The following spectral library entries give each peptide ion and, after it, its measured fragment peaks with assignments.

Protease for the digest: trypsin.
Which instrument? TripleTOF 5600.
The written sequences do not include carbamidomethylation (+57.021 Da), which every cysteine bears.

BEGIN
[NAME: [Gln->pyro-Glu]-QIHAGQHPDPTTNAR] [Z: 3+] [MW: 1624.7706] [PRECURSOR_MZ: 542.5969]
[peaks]
{110.070, 48} (imm(H)), {175.120, 15} (y(1)), {209.111, 20},
{210.026, 10}, {214.093, 11}, {235.113, 10},
{237.121, 10}, {239.115, 10}, {249.106, 10},
{334.187, 20} (a(3)), {343.172, 18} (y(3)-NH3), {362.183, 56} (b(3)),
{433.217, 22} (b(4)), {450.208, 11}, {475.730, 10},
{507.274, 28}, {525.253, 10}, {562.292, 24} (y(5)),
{615.316, 11}, {618.299, 31} (b(6)), {619.286, 18},
{632.810, 21} (y(12)²⁺), {641.336, 17} (y(6)-H2O), {659.336, 73},
{659.356, 100} (y(6)), {711.367, 10}, {727.353, 14},
{739.826, 7}, {755.367, 24} (b(7)), {774.385, 14} (y(7)),
{871.424, 31} (y(8)), {872.461, 10}, {967.437, 31} (b(9))
END
Posterior probability: 0.99

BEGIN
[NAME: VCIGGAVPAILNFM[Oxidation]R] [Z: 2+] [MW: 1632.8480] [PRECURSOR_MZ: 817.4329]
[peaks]
{175.116, 4} (y(1)), {243.086, 3}, {260.105, 11} (b(2)),
{328.198, 3}, {353.218, 3}, {368.197, 4},
{373.196, 7} (b(3)), {398.232, 3}, {445.182, 3},
{459.192, 3}, {467.251, 3}, {468.269, 4},
{530.272, 8} (y(9)-NH3²⁺), {544.252, 4}, {547.329, 3},
{558.258, 7}, {558.281, 11} (b(6)), {566.319, 4},
{583.253, 6} (y(4)), {612.320, 4}, {619.341, 3},
{621.365, 3}, {629.353, 6}, {657.311, 8},
{657.339, 20} (b(7)), {658.362, 3}, {694.377, 7},
{696.346, 5} (y(5)), {749.392, 4}, {752.731, 4},
{772.365, 3}, {791.366, 3}, {809.488, 4},
{845.440, 7}, {846.419, 5}, {880.460, 4} (y(7)),
{891.528, 3}, {896.490, 3}, {913.485, 4},
{913.513, 9} (y(8)-CH4SO), {913.560, 8}, {914.541, 8},
{917.451, 3}, {920.477, 3} (b(10)-H2O), {933.441, 4},
{938.506, 4} (b(10)), {977.443, 3}, {977.479, 6},
{977.513, 53} (y(8)), {977.540, 30}, {977.570, 9},
{1012.626, 3}, {1076.571, 8} (y(9)), {1076.623, 7},
{1197.664, 11} (y(12)-CH4SO), {1204.658, 7} (y(11)), {1261.618, 3},
{1261.672, 14} (y(12)), {1310.755, 7} (y(13)-CH4SO), {1374.756, 15} (y(13)),
{1616.835, 8}, {1633.271, 11}, {1633.856, 100} (precursor),
{2211.128, 10}
END
Posterior probability: 0.99

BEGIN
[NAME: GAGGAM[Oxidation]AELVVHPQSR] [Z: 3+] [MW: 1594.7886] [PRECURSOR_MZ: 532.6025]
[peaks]
{101.070, 12} (a(2)), {110.071, 16} (imm(H)), {129.066, 11} (b(2)),
{138.054, 4}, {141.065, 5}, {175.117, 4} (y(1)),
{186.086, 10} (b(3)), {201.085, 6} (int. AE), {212.105, 5},
{213.158, 4} (int. LV), {219.081, 7} (int. AM[Oxidation]), {226.118, 13} (int. PQ),
{237.136, 6} (int. VH), {243.106, 4} (b(4)), {243.135, 6} (int. EL),
{262.151, 6} (y(2)), {269.127, 5}, {284.129, 4},
{286.151, 8} (a(5)), {314.143, 4} (b(5)), {314.172, 9} (int. AEL),
{340.162, 4}, {345.167, 6}, {348.126, 8} (int. M[Oxidation]AE),
{390.212, 5} (y(3)), {397.178, 6} (b(6)-CH4SO), {404.155, 4},
{426.141, 4}, {428.219, 5}, {468.273, 10} (y(8)²⁺),
{468.587, 5}, {469.211, 4}, {470.234, 10} (y(4)-NH3),
{470.252, 4}, {487.263, 100} (y(4)), {489.918, 15} (y(14)³⁺),
{511.267, 4} (precursor-CH4SO³⁺), {521.260, 5}, {560.286, 4},
{589.294, 3}, {598.306, 4}, {624.317, 44},
{624.320, 8} (y(5)), {624.352, 4}, {659.334, 4},
{723.371, 15}, {723.394, 29} (y(6)), {745.351, 4},
{822.428, 4}, {822.455, 15} (y(7)), {822.463, 6},
{822.479, 7}, {935.537, 14} (y(8)), {935.567, 8},
{1064.579, 11} (y(9)), {1135.622, 26} (y(10)), {1135.634, 5},
{1218.658, 7} (y(11)-CH4SO), {1282.651, 19} (y(11)), {1353.711, 8} (y(12)),
{1403.727, 6} (y(14)-CH4SO), {1410.706, 6} (y(13)), {1467.740, 24} (y(14)),
{1577.786, 12}
END
Posterior probability: 0.99

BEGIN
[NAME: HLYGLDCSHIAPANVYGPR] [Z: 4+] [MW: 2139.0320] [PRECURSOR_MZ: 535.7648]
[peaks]
{110.072, 23} (imm(H)), {136.077, 16} (imm(Y)), {141.104, 5} (int. AP-CO),
{169.100, 4} (int. AP), {175.117, 6} (y(1)), {178.133, 5},
{212.139, 3}, {215.116, 4}, {223.155, 20} (a(2)),
{246.634, 3} (y(4)²⁺), {251.150, 28} (b(2)), {255.147, 10} (y(2)-NH3),
{272.177, 4} (y(2)), {283.140, 11} (int. PAN), {312.155, 3},
{312.173, 6} (y(3)-NH3), {329.194, 56} (y(3)), {330.206, 3},
{337.188, 5}, {354.180, 3} (int. APAN), {396.203, 9} (b(3)-H2O),
{414.206, 4} (b(3)), {449.203, 3} (int. YGLD), {471.233, 7} (b(4)),
{475.233, 8} (y(4)-NH3), {492.257, 100} (y(4)), {584.322, 3} (b(5)),
{591.325, 16} (y(5)), {613.245, 4}, {615.323, 3},
{616.331, 5}, {699.347, 5} (b(6)), {705.368, 5} (y(6)),
{775.342, 11}, {783.342, 3}, {805.337, 4},
{833.321, 9}, {837.394, 3}, {855.399, 3} (y(16)-NH3²⁺),
{857.497, 4}, {859.383, 3} (b(7)), {918.416, 5} (a(8)),
{928.383, 6} (b(8)-H2O), {946.369, 3}, {946.409, 13} (b(8)),
{1017.458, 7}, {1055.473, 10} (a(9)), {1069.503, 4},
{1070.654, 4}, {1083.470, 15} (b(9)), {1083.475, 6},
{1196.549, 12} (b(10)), {1196.579, 4}, {1267.589, 38} (b(11)),
{1267.606, 10}, {1299.546, 3}, {1435.675, 15} (b(13)),
{1435.743, 3}, {1436.652, 3}, {1521.719, 3} (a(14)),
{1549.739, 42} (b(14)), {1631.752, 5} (b(15)-NH3), {1648.795, 9} (b(15)),
{1766.828, 3}
END
Posterior probability: 0.99

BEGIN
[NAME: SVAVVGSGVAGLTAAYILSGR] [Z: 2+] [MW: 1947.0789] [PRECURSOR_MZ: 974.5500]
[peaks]
{232.141, 22} (y(2)), {258.144, 18} (b(3)), {319.174, 23} (y(3)),
{329.219, 11} (a(4)), {357.216, 46} (b(4)), {385.211, 18},
{396.233, 10}, {432.247, 18}, {432.258, 9} (y(4)),
{438.273, 13} (b(5)-H2O), {456.287, 29} (b(5)), {513.296, 10} (b(6)),
{529.280, 11}, {545.341, 25} (y(5)), {583.326, 11},
{600.343, 11} (b(7)), {639.334, 13} (b(8)-H2O), {657.350, 12} (b(8)),
{708.399, 18} (y(6)), {709.430, 12}, {728.405, 13},
{756.435, 38} (b(9)), {779.424, 13}, {779.435, 11} (y(7)),
{779.454, 18}, {796.448, 13} (y(17)²⁺), {809.434, 35} (b(10)-H2O),
{827.451, 18}, {827.459, 23} (b(10)), {827.467, 16},
{827.478, 21}, {846.490, 11}, {850.472, 37} (y(8)),
{951.537, 39} (y(9)), {965.528, 23} (precursor-H2O²⁺), {997.567, 21} (b(12)),
{1064.616, 24} (y(10)), {1098.638, 21} (b(13)), {1121.578, 16},
{1121.619, 72} (y(11)), {1121.653, 16}, {1121.663, 27},
{1121.672, 13}, {1169.649, 12} (b(14)), {1192.634, 11},
{1192.644, 57}, {1192.654, 45}, {1192.668, 47} (y(12)),
{1192.684, 36}, {1240.708, 12} (b(15)), {1291.738, 21} (y(13)),
{1348.749, 16} (y(14)), {1348.786, 23}, {1385.767, 10} (b(16)-H2O),
{1435.815, 13} (y(15)), {1492.747, 10}, {1492.821, 38} (y(16)),
{1492.860, 25}, {1493.844, 27} (y(16)+i), {1591.833, 10},
{1591.888, 21} (y(17)), {1591.899, 21}, {2901.413, 18},
{2920.482, 100}
END
Posterior probability: 0.99

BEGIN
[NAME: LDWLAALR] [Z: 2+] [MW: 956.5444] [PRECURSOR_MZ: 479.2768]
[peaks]
{113.057, 8}, {119.048, 28}, {131.070, 16},
{132.081, 18}, {149.081, 23}, {157.132, 14},
{159.091, 79} (imm(W)), {159.119, 8}, {175.120, 20} (y(1)),
{185.132, 11}, {200.140, 8}, {201.119, 17} (a(2)),
{229.115, 24} (b(2)), {255.144, 17}, {256.165, 13} (int. LAA),
{267.121, 22}, {271.171, 10} (y(2)-NH3), {272.178, 14} (y(5)²⁺),
{274.114, 13} (int. DW-CO), {285.131, 40}, {288.200, 11} (y(2)),
{300.165, 13} (int. WL), {302.113, 11} (int. DW), {315.164, 9},
{326.182, 7}, {342.224, 8}, {359.237, 15} (y(3)),
{371.200, 10} (int. WLA), {415.196, 30} (b(3)), {430.276, 100} (y(4)),
{500.290, 7} (a(4)), {528.275, 15} (b(4)), {541.643, 2},
{543.312, 3}, {543.362, 78} (y(5)), {553.321, 3},
{557.273, 4}, {567.340, 3}, {571.339, 5},
{598.359, 7}, {652.337, 3} (b(6)-H2O), {667.390, 3},
{712.407, 15} (y(6)-NH3), {727.453, 3}, {729.396, 10},
{729.434, 83} (y(6)), {729.475, 17}, {738.400, 3},
{783.427, 3} (b(7)), {844.462, 44} (y(7))
END
Posterior probability: 0.99